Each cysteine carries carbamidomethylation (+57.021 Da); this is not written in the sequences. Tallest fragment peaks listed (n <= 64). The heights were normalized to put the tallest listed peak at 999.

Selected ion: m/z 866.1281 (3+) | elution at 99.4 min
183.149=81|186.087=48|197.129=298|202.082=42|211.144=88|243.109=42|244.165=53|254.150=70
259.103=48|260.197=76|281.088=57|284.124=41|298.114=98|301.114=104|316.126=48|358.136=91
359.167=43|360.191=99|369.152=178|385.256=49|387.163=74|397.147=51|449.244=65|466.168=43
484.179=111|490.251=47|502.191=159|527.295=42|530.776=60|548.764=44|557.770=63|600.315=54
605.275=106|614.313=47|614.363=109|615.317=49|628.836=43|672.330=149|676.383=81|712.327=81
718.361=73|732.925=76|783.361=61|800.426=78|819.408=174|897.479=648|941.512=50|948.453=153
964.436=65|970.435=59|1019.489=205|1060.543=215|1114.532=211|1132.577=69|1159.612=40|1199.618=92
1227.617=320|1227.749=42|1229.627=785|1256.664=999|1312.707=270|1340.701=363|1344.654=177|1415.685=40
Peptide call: LEQRPNSMTGLIPVYPGESAAPIR [strong, 90%]
Modified residues: none
Error: +5.6 ppm
Cleavages seen: 10 of 23
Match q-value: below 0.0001
Stretches of unproven order: L1-R4, P5-G10, G17-E18, S19-A21, P22-R24
Ion assignments:
183.149: internal IP-CO
197.129: internal PV
202.082: internal NS
211.144: internal IP
284.124: internal PGE
360.191: internal PVY
385.256: y3+
449.244: y9++
527.295: b4+
530.776: y10++
548.764: b10-H2O++
557.770: b10++
614.313: b11++
614.363: y6+
628.836: y12++
800.426: y8+
897.479: y9+
1060.543: y10+
1114.532: b10+
1159.612: y11+
1199.618: a11+
1227.617: b11+
1256.664: y12+
1312.707: a12+
1340.701: b12+

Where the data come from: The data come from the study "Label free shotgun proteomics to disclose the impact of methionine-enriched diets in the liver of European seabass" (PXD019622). Taxon: Dicentrarchus labrax. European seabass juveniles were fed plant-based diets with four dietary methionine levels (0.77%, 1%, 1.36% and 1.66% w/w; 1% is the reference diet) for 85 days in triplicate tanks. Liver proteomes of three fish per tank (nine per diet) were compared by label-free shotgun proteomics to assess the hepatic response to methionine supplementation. Proteolysis was carried out with trypsin. For these measurements the instrument was Q Exactive.